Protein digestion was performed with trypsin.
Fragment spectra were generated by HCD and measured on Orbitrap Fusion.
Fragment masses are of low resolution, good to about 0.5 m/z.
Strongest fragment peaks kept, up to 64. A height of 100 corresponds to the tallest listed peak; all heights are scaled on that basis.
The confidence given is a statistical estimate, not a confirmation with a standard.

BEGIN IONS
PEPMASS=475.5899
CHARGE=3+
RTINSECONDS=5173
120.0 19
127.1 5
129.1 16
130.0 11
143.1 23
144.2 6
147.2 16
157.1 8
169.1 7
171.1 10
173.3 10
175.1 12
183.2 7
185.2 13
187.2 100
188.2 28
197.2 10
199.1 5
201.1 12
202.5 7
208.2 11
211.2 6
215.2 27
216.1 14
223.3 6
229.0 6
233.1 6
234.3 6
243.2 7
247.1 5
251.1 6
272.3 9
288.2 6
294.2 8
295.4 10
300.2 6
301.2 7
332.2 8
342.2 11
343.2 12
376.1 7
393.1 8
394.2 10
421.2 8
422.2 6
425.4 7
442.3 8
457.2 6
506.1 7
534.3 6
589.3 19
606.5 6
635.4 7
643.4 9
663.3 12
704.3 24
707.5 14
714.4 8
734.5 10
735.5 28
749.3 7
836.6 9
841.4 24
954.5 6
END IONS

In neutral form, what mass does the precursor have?
1423.748 Da, calculated as (m/z − 1.00728) × 3.

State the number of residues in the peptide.
Length: 13 residues.

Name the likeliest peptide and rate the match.
AAQSLLHDFGLPR, probability 0.99

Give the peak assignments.
120.0 imm. F
143.1 b2
157.1 y1-H2O
175.1 y1
243.2 a3
272.3 y2
295.4 y5++
421.2 y7++
442.3 y4
534.3 y9++
589.3 y5
704.3 y6
841.4 y7
954.5 y8